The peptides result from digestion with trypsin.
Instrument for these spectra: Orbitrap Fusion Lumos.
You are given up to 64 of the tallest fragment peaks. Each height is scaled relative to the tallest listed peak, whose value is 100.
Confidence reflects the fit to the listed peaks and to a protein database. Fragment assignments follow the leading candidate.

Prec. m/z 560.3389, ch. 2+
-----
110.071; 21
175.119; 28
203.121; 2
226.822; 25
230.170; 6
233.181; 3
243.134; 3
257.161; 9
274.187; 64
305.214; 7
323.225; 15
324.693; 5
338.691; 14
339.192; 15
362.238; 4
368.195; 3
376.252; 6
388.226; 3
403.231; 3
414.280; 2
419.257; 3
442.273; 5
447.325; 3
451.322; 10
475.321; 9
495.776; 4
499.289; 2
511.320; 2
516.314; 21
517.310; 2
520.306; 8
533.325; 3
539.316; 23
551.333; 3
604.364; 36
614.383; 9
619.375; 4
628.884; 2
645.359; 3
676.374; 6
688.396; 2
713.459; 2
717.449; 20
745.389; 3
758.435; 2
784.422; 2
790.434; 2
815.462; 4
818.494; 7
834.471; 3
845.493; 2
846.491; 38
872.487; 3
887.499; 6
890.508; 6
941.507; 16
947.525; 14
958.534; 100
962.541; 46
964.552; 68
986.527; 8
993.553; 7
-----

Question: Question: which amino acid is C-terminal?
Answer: R, arginine.

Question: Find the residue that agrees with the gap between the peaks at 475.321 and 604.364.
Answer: The gap equals 129.043 and corresponds to glutamate (E), which has a residue mass of 129.043.

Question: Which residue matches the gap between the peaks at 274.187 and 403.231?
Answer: The distance between the peaks is 129.044, which fits the residue mass of glutamate (E), 129.043.

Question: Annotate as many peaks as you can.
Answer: {"y_1 +R": 175.119, "y_2 +V": 274.187, "y_3 +E": 403.231, "y_4 +L": 516.314, "y_5 +E": 645.359, "y_6 +I": 758.435, "b_1 +[TMTpro]-G": 362.238, "b_2 +I": 475.321, "b_3 +E": 604.364, "b_4 +L": 717.449, "b_5 +E": 846.491, "y_2-17": 257.161, "y_4-17": 499.289, "a_2": 447.325, "a_5": 818.494, "p-18^2": 551.333, "intact tag": 305.214}

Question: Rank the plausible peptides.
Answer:
* [TMTpro]-GIELEVR [99%]

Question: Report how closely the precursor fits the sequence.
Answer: The computed m/z is 560.3383; the error is therefore +1.1 ppm.